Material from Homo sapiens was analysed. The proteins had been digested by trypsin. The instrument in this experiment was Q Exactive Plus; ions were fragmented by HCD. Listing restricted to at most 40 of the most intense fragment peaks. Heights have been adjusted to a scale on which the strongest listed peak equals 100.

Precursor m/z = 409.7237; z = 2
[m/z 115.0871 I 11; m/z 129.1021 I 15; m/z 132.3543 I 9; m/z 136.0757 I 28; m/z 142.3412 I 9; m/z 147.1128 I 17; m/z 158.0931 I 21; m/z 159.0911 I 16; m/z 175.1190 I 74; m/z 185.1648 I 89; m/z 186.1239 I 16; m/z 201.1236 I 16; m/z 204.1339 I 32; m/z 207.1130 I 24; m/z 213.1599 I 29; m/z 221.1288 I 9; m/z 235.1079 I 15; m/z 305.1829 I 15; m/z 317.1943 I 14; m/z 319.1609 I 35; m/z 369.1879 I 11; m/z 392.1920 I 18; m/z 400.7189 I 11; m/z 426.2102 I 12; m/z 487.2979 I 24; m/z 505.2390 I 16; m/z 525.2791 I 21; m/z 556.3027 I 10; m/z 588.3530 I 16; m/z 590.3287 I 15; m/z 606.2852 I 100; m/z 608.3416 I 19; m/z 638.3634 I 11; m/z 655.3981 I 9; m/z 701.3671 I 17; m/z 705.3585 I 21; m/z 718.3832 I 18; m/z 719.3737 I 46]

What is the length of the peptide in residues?
7 residues.

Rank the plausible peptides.
VLTWDGK
Conf.: 99%
Alternatives: none

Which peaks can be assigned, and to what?
147.1128: y1
204.1339: y2
319.1609: y3
505.2390: y4
606.2852: y5
719.3737: y6
213.1599: b2
129.1021: y1-H2O
186.1239: y2-H2O
701.3671: y6-H2O
185.1648: a2
400.7189: prec-H2O++
159.0911: imm(W)